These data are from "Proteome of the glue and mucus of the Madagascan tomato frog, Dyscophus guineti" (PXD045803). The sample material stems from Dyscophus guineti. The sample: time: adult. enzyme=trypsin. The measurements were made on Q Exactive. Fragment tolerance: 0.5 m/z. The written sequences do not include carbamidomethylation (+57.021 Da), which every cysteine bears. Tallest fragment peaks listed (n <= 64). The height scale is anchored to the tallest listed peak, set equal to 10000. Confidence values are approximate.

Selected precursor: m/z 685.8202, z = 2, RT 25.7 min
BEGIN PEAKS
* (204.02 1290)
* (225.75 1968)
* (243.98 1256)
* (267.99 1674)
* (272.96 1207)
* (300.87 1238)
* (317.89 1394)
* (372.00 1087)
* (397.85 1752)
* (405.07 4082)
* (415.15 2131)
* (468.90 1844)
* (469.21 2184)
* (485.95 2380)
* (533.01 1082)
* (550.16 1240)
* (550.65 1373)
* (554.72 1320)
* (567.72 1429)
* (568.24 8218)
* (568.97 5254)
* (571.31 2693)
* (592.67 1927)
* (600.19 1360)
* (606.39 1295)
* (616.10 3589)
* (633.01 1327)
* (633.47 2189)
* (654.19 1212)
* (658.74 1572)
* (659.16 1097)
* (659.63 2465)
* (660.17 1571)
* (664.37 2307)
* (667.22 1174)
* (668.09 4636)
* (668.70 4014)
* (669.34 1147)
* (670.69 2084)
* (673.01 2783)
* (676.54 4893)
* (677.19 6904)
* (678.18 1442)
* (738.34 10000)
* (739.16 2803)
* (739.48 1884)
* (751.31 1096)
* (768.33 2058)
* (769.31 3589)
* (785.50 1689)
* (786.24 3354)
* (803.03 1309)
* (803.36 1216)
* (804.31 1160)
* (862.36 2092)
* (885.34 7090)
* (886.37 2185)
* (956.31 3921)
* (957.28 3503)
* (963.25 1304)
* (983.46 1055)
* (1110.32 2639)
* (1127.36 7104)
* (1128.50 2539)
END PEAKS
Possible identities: {"NEGNAFGIYSNGK": 0.99}
Mods: none
Calculated mass: 1369.6262 Da
Error: -0.3 ppm
Bonds covered: 9 of 12
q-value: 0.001
Measured neutral mass: 1369.626 Da
Stretches of unproven order: N1-E2, G7-I8, G12-K13
Fragment annotation:
  204.02 y2
  317.89 y3
  405.07 y4
  568.24 y5
  738.34 y7
  885.34 y8
  956.31 y9
  1127.36 y11
  243.98 b2
  300.87 b3
  415.15 b4
  485.95 b5
  633.01 b6
  803.36 b8
  550.16 y5-H2O
  786.24 b8-NH3
  272.96 a3
  677.19 p-H2O^2
  739.16 y7 iso1
  886.37 y8 iso1
  1128.50 y11 iso1